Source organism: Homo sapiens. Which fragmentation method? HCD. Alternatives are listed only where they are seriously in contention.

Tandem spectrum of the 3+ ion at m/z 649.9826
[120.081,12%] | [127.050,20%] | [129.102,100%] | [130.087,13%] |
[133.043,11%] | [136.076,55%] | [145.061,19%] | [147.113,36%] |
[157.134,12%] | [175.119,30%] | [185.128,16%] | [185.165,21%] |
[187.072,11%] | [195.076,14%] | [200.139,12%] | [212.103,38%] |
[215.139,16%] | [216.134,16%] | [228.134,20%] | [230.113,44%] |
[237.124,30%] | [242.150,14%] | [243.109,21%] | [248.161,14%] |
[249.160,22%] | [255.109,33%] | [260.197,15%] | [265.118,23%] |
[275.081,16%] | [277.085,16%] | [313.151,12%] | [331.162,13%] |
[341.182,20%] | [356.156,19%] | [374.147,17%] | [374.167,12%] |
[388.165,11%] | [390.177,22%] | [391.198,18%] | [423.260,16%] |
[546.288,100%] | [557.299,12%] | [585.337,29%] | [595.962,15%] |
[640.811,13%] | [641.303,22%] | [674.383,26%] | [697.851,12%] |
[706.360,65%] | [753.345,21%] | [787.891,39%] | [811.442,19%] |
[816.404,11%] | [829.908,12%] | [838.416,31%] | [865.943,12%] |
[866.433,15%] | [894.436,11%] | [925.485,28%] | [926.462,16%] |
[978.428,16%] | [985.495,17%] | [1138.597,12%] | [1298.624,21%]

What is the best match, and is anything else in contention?
(+43.01)-TQTYIC(+57.02)NVNHKPSNTK
How sure: very high
Could also be: -

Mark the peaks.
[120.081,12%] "none" | [127.050,20%] "none" | [129.102,100%] "y1-H2O+" | [130.087,13%] "y1-NH3+" |
[133.043,11%] "imm C(cam)" | [136.076,55%] "imm Y" | [145.061,19%] "b1+" | [147.113,36%] "y1+" |
[157.134,12%] "none" | [175.119,30%] "none" | [185.128,16%] "none" | [185.165,21%] "none" |
[187.072,11%] "none" | [195.076,14%] "none" | [200.139,12%] "none" | [212.103,38%] "int(QT-H2O)" |
[215.139,16%] "none" | [216.134,16%] "none" | [228.134,20%] "none" | [230.113,44%] "int(QT)" |
[237.124,30%] "int(TY-CO)" | [242.150,14%] "none" | [243.109,21%] "none" | [248.161,14%] "y2+" |
[249.160,22%] "none" | [255.109,33%] "b2-H2O+" | [260.197,15%] "none" | [265.118,23%] "int(TY)" |
[275.081,16%] "int(C(+57.02)N)" | [277.085,16%] "none" | [313.151,12%] "none" | [331.162,13%] "none" |
[341.182,20%] "none" | [356.156,19%] "b3-H2O+" | [374.147,17%] "int(C(+57.02)NV)" | [374.167,12%] "b3+" |
[388.165,11%] "int(IC(+57.02)N)" | [390.177,22%] "none" | [391.198,18%] "none" | [423.260,16%] "none" |
[546.288,100%] "y5+" | [557.299,12%] "none" | [585.337,29%] "none" | [595.962,15%] "none" |
[640.811,13%] "y11-H2O++" | [641.303,22%] "y11-NH3++" | [674.383,26%] "y6+" | [697.851,12%] "y12-NH3++" |
[706.360,65%] "y12++" | [753.345,21%] "none" | [787.891,39%] "y13++" | [811.442,19%] "y7+" |
[816.404,11%] "none" | [829.908,12%] "y14-NH3++" | [838.416,31%] "y14++" | [865.943,12%] "none" |
[866.433,15%] "none" | [894.436,11%] "none" | [925.485,28%] "y8+" | [926.462,16%] "none" |
[978.428,16%] "none" | [985.495,17%] "none" | [1138.597,12%] "y10+" | [1298.624,21%] "y11+"

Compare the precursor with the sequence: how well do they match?
Computed m/z 649.9829, giving -0.5 ppm error.

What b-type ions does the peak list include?
b1 and b3.